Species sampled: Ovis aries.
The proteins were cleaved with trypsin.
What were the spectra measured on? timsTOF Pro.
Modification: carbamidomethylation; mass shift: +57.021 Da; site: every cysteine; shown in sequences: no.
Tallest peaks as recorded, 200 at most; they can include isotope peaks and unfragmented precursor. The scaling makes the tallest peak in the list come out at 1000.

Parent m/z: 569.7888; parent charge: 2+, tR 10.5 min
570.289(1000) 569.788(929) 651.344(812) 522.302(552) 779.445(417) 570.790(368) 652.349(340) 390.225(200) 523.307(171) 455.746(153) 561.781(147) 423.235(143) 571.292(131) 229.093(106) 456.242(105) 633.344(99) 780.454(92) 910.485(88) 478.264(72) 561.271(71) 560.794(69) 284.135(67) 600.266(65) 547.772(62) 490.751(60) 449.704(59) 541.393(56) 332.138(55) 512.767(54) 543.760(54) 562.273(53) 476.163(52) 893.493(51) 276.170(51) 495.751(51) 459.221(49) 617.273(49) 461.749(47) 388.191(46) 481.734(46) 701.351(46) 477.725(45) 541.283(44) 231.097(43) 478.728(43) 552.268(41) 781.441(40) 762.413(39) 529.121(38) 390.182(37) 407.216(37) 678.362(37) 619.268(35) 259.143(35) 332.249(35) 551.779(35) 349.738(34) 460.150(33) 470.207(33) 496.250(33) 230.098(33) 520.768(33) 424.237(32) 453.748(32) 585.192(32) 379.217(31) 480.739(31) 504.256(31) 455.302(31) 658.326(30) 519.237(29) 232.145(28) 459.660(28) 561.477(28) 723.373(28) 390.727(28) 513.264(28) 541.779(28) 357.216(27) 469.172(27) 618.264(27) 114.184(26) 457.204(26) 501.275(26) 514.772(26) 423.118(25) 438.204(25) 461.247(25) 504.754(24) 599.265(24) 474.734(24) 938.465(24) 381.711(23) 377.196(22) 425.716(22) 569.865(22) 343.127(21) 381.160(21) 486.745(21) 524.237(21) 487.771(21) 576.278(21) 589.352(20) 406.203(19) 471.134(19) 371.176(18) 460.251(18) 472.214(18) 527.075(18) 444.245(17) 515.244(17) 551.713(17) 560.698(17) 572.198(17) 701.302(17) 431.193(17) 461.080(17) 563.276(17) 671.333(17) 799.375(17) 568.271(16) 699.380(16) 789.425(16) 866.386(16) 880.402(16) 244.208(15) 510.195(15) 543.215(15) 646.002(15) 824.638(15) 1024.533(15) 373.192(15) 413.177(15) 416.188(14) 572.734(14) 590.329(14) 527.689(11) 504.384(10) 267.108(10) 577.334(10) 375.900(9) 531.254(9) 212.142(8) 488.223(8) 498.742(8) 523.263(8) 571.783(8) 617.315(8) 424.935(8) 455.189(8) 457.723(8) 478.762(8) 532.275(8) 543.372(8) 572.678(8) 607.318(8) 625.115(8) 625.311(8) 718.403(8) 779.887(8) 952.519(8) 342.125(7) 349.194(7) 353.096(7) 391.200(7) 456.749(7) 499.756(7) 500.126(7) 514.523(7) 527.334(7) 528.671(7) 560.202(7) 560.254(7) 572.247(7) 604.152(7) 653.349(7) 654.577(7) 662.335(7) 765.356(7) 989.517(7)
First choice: GGNMKEVFTR
Probability: 99%
Modifications: none
Calculated mass: 1137.5601 Da
Intensity explained: 64%
Observed mass: 1137.563 Da
Order not fixed by the main ion series: T9-R10
Ion assignments: 229.093 b3, 230.098 b3 iso1, 259.143 y2-NH3, 276.170 y2, 342.125 b4-H2O, 357.216 KEV internal, 381.711 y6-NH3^2, 390.225 y6^2, 390.727 y6^2 iso1, 406.203 y3-NH3, 423.235 y3, 424.237 y3 iso1, 455.746 y7^2, 488.223 b5, 504.256 y8-NH3^2, 504.754 y8-NH3^2 iso1, 512.767 y8^2, 513.264 y8^2 iso1, 522.302 y4, 523.307 y4 iso1, 532.275 y9-H2O^2, 541.283 y9^2, 541.779 y9^2 iso1, 561.271 precursor-NH3^2, 569.788 precursor^2, 570.289 precursor^2 iso1, 570.790 precursor^2 iso2, 571.292 precursor^2 iso3, 599.265 b6-H2O, 617.273 b6, 633.344 y5-H2O, 651.344 y5, 652.349 y5 iso1, 653.349 y5 iso2, 762.413 y6-NH3, 779.445 y6, 780.454 y6 iso1, 910.485 y7, 1024.533 y8